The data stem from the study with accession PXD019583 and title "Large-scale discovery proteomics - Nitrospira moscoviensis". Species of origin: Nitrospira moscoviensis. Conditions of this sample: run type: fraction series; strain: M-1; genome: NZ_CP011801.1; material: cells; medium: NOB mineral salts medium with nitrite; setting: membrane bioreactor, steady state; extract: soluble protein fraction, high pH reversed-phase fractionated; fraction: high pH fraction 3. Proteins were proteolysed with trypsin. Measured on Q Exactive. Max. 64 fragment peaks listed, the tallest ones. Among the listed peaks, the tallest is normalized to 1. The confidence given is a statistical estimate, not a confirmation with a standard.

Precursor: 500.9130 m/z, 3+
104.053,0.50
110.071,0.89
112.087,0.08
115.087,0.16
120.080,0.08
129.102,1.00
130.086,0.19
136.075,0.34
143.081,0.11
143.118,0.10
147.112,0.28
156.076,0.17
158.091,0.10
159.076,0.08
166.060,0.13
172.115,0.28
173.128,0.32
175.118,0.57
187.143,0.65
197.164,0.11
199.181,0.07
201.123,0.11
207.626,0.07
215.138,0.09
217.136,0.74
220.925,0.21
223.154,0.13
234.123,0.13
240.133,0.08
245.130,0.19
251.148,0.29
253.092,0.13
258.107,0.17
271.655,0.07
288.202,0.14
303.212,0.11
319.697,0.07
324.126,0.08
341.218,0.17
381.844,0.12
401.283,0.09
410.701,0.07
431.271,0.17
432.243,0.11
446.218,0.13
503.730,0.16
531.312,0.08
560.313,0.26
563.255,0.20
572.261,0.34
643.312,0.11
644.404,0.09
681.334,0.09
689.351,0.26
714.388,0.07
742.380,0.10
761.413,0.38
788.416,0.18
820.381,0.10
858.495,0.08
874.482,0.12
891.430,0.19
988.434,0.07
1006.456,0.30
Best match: MLLHN[Deamidated]AMEEQKR, probability 99%
Modified residues: deamidation on N5 | Elemental formula: C62H105N19O20S2 | Precursor error: -3.5 ppm | Backbone bonds with an ion: 10 of 11 | Measured neutral mass: 1499.717 Da | Order taken from the database: M1-L2
Identified fragments:
mz,ion
104.053,imm. M
110.071,imm. H
112.087,imm. R-NH3
158.091,y1-NH3
175.118,y1
207.626,y3-NH3++
217.136,a2
223.154,internal LH-CO
245.130,b2
251.148,internal LH
253.092,internal HN[Deamidated]
258.107,internal EQ
271.655,y4-H2O++
303.212,y2
324.126,internal HN[Deamidated]A
381.844,y9+++
410.701,y6++
431.271,y3
446.218,y7++
503.730,y8++
560.313,y4
563.255,y9-H2O++
572.261,y9++
681.334,b6
689.351,y5
891.430,y7
1006.456,y8